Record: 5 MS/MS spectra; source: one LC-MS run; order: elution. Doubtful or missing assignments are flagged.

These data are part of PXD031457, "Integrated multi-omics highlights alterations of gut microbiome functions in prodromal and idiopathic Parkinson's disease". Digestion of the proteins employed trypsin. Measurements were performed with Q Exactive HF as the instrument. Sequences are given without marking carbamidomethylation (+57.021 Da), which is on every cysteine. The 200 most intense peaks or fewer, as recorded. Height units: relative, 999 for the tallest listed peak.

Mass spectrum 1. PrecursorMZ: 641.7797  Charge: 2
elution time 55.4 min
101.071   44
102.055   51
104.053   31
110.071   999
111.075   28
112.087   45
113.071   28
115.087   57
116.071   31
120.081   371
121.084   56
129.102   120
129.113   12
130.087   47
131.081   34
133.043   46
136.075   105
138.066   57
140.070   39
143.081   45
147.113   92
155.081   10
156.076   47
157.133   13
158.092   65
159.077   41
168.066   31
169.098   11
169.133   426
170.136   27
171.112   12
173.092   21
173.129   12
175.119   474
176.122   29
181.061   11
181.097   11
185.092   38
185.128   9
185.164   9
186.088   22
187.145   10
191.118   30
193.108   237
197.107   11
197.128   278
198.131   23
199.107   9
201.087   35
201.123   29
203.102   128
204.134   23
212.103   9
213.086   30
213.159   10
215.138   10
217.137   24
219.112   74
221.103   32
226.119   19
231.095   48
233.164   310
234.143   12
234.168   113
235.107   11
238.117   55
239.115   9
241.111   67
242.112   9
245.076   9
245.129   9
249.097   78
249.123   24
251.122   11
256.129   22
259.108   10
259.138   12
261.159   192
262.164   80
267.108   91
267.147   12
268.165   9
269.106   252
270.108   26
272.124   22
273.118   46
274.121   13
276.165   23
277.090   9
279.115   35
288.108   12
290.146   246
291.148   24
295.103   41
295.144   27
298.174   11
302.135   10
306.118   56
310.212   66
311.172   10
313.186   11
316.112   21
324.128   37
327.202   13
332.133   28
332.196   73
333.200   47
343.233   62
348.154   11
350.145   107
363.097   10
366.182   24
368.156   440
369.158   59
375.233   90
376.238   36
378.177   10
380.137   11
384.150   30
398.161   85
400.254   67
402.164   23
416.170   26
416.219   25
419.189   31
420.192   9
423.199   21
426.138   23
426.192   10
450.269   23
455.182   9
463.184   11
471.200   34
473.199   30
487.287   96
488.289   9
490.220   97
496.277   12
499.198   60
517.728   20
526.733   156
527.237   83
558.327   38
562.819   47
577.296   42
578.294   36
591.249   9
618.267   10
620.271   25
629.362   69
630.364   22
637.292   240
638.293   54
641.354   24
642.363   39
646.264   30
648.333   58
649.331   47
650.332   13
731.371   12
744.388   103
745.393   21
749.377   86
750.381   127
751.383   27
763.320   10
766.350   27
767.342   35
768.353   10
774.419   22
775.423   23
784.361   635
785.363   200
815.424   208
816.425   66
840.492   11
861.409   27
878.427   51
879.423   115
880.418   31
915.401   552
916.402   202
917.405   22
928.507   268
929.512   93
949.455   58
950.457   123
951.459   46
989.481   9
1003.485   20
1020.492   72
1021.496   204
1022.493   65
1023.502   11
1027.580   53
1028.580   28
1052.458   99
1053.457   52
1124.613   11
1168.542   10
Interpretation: TEHMFFGE[+14.0157]DR
How sure: likely
Observed mass: 1281.545 Da
Identified fragments: 102.055 = immonium E, 104.053 = immonium M, 110.071 = immonium H, 111.075 = immonium H isotope, 112.087 = immonium R-NH3, 120.081 = immonium F, 121.084 = immonium F isotope, 129.113 = immonium R, 158.092 = y1-NH3, 173.092 = int(GE[+14.0157]-CO), 175.119 = y1, 176.122 = y1 isotope, 201.087 = int(GE[+14.0157]), 203.102 = a2, 213.086 = b2-H2O, 231.095 = b2, 239.115 = int(EH-CO), 241.111 = int(HM-CO), 242.112 = int(HM-CO) isotope, 249.097 = int(EH-H2O), 251.122 = int(MF-CO), 267.108 = int(EH), 267.147 = int(FF-CO), 269.106 = int(HM), 270.108 = int(HM) isotope, 273.118 = y2-NH3, 274.121 = y2-NH3 isotope, 279.115 = int(MF), 290.146 = y2, 291.148 = y2 isotope, 295.144 = int(FF), 316.112 = int(GE[+14.0157]D), 348.154 = int(FGE[+14.0157]), 350.145 = b3-H2O, 368.156 = b3, 369.158 = b3 isotope, 463.184 = int(FGE[+14.0157]D), 471.200 = a4, 473.199 = y4-NH3, 490.220 = y4, 499.198 = b4, 517.728 = y8-H2O^2, 526.733 = y8^2, 527.237 = y8^2 isotope, 591.249 = y9^2, 618.267 = a5, 620.271 = y5-NH3, 637.292 = y5, 638.293 = y5 isotope, 646.264 = b5, 766.350 = y6-H2O, 784.361 = y6, 785.363 = y6 isotope, 915.401 = y7, 916.402 = y7 isotope, 917.405 = y7 2nd isotope, 1052.458 = y8, 1053.457 = y8 isotope

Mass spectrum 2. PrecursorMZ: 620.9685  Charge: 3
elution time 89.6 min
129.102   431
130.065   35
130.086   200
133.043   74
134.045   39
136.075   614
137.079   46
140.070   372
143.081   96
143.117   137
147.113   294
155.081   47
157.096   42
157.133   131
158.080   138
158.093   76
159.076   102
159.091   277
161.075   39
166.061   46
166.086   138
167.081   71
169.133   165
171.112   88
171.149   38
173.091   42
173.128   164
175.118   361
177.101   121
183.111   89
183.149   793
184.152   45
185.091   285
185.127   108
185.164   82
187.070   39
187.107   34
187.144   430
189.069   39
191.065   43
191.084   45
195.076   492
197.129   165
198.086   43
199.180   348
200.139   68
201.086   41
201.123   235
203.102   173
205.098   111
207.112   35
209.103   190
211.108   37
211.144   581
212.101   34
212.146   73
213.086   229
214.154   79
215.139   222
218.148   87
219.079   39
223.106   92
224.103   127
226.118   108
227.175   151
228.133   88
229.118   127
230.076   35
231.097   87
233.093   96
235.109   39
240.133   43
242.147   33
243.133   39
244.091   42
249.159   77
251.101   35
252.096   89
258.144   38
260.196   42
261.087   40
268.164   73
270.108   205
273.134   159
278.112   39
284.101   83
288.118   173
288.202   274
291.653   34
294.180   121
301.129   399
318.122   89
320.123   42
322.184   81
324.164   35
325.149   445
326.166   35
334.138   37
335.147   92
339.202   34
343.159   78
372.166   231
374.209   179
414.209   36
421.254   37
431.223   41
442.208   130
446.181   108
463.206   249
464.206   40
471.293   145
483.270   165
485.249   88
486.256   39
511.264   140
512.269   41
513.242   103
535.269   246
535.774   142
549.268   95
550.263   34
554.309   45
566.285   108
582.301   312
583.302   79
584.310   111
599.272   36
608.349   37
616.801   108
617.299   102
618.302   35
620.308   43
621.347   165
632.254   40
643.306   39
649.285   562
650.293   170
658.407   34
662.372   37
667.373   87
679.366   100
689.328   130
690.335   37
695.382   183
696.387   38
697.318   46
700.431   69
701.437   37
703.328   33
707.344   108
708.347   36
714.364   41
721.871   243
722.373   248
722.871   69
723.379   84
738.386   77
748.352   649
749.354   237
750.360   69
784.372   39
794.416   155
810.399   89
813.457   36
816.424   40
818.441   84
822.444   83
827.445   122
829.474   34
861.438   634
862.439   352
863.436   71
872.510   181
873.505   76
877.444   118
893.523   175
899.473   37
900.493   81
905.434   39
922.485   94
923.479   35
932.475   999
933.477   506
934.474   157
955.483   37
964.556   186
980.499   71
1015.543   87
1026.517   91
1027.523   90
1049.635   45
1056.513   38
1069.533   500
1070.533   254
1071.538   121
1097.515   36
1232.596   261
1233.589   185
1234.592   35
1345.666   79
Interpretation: ETGEPIYHAIVWQCR with an M+2 precursor
How sure: near certain
Modifications: only the fixed ones
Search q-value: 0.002
Observed mass: 1859.884 Da (M+2 peak)
Identified fragments: 133.043 = immonium C(cam), 136.075 = immonium Y, 137.079 = immonium Y isotope, 158.093 = y1-NH3, 159.091 = immonium W, 175.118 = y1, 203.102 = a2, 213.086 = b2-H2O, 231.097 = b2, 270.108 = b3-H2O, 288.118 = b3, 318.122 = y2-NH3, 322.184 = int(HAI), 325.149 = y4^2, 335.147 = y2, 372.166 = int(YHA), 374.209 = int(PIY), 414.209 = int(IYH), 421.254 = int(HAIV), 431.223 = y6^2, 446.181 = y3-NH3, 463.206 = y3, 464.206 = y3 isotope, 485.249 = int(IYHA), 486.256 = int(IYHA) isotope, 511.264 = int(PIYH), 512.269 = int(PIYH) isotope, 535.269 = y8^2, 535.774 = y8^2 isotope, 582.301 = int(PIYHA), 583.302 = int(PIYHA) isotope, 584.310 = int(PIYHA) 2nd isotope, 616.801 = y9^2, 617.299 = y9^2 isotope, 632.254 = y4-NH3, 649.285 = y4, 650.293 = y4 isotope, 695.382 = int(PIYHAI), 696.387 = int(PIYHAI) isotope, 721.871 = y11^2, 722.373 = y11^2 isotope, 722.871 = y11^2 2nd isotope, 723.379 = y11^2 3rd isotope, 748.352 = y5, 749.354 = y5 isotope, 750.360 = y5 2nd isotope, 861.438 = y6, 862.439 = y6 isotope, 863.436 = y6 2nd isotope, 932.475 = y7, 933.477 = y7 isotope, 934.474 = y7 2nd isotope, 1069.533 = y8, 1070.533 = y8 isotope, 1071.538 = y8 2nd isotope, 1232.596 = y9, 1233.589 = y9 isotope, 1234.592 = y9 2nd isotope, 1345.666 = y10

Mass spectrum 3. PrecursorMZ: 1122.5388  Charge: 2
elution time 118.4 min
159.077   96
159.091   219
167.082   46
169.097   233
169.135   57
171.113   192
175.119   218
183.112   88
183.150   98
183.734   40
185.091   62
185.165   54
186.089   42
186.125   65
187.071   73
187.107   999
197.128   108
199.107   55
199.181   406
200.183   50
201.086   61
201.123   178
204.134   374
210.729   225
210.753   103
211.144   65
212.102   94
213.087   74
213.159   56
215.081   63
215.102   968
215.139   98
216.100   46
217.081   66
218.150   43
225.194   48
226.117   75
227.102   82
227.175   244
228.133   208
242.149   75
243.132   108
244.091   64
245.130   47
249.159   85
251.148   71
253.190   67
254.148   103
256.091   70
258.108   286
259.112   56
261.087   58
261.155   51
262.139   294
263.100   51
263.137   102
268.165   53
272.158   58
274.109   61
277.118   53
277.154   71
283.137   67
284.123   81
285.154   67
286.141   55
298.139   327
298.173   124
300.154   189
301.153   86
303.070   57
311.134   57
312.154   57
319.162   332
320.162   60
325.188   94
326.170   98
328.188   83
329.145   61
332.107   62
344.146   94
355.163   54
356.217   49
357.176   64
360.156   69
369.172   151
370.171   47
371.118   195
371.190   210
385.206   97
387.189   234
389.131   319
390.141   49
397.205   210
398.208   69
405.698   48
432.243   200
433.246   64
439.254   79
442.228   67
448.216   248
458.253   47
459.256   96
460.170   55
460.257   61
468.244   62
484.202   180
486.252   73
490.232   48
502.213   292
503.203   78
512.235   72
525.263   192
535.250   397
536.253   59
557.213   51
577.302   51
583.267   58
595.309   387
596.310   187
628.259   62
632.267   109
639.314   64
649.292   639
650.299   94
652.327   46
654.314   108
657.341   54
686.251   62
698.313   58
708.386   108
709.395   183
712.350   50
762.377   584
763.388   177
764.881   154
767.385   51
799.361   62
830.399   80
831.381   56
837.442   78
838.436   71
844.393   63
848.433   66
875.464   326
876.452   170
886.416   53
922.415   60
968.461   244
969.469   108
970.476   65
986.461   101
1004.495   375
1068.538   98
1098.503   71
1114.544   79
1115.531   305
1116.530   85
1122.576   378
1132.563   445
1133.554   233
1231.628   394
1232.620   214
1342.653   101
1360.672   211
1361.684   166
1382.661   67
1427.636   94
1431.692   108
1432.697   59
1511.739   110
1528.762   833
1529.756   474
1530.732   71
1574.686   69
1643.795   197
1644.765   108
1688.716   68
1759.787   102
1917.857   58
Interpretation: LLEGAANFDDEVMELYLDGK with an M+2 precursor
How sure: very likely
Modifications: none
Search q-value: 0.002
Observed mass: 2243.063 Da (M+2 peak)
Identified fragments: 186.125 = y2-H2O, 187.107 = y2-NH3, 199.181 = a2, 200.183 = a2 isotope, 204.134 = y2, 227.175 = b2, 301.153 = y3-H2O, 319.162 = y3, 320.162 = y3 isotope, 356.217 = b3, 432.243 = y4, 433.246 = y4 isotope, 577.302 = y5-H2O, 595.309 = y5, 596.310 = y5 isotope, 652.327 = b7-NH3, 708.386 = y6, 709.395 = y6 isotope, 837.442 = y7, 844.393 = y14^2, 968.461 = y8, 969.469 = y8 isotope, 970.476 = y8 2nd isotope

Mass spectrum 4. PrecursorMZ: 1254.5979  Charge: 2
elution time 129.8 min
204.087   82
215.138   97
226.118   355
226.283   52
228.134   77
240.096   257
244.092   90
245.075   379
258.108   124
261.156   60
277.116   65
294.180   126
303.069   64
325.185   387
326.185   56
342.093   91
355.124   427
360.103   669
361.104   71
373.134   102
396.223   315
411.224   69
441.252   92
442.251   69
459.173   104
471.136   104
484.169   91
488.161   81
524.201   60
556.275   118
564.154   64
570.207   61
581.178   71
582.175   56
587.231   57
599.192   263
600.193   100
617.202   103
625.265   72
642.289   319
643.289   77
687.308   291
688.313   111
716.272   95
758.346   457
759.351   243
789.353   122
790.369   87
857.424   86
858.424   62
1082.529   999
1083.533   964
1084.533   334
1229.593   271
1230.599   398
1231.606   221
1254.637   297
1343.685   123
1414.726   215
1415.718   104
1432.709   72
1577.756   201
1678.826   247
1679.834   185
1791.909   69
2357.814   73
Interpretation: EQDEDVLTYALFPQVAMDFFK with an M+2 precursor
How sure: very likely
Next best: EQDEDVLTYALFPQ[+0.9840]VAMDFFK with an M+1 precursor, long shot
Modifications: none
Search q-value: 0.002
Observed mass: 2507.181 Da (M+2 peak)
Identified fragments, assuming the first: 215.138 = int(LT), 226.118 = int(PQ), 228.134 = int(QV), 240.096 = b2-H2O, 244.092 = int(QD), 245.075 = int(DE), 258.108 = b2, 294.180 = y2, 325.185 = int(PQV), 342.093 = int(DED-H2O), 355.124 = b3-H2O, 360.103 = int(DED), 361.104 = int(DED) isotope, 373.134 = b3, 396.223 = int(PQVA), 441.252 = y3, 459.173 = int(DEDV), 484.169 = b4-H2O, 488.161 = int(QDED), 556.275 = y4, 599.192 = b5-H2O, 600.193 = b5-H2O isotope, 617.202 = b5, 642.289 = int(PQVAMD), 643.289 = int(PQVAMD) isotope, 687.308 = y5, 688.313 = y5 isotope, 716.272 = b6, 758.346 = y6, 759.351 = y6 isotope, 857.424 = y7, 858.424 = y7 isotope, 1082.529 = y9, 1083.533 = y9 isotope, 1084.533 = y9 2nd isotope, 1229.593 = y10, 1230.599 = y10 isotope, 1231.606 = y10 2nd isotope

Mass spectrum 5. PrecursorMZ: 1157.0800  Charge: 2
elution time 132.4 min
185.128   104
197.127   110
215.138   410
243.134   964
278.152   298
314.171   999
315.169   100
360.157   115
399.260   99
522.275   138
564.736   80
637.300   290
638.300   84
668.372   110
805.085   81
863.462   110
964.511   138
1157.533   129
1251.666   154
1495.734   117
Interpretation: IEALTSAMEDSSITLLDMIMK with an M+1 precursor
How sure: very likely
Modifications: none
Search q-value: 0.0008
Observed mass: 2312.145 Da (M+1 peak)
Identified fragments: 185.128 = int(AL), 215.138 = a2, 243.134 = b2, 278.152 = y2, 314.171 = b3, 360.157 = int(LDM), 522.275 = y4, 637.300 = y5, 638.300 = y5 isotope, 863.462 = y7, 964.511 = y8, 1251.666 = y11, 1495.734 = y13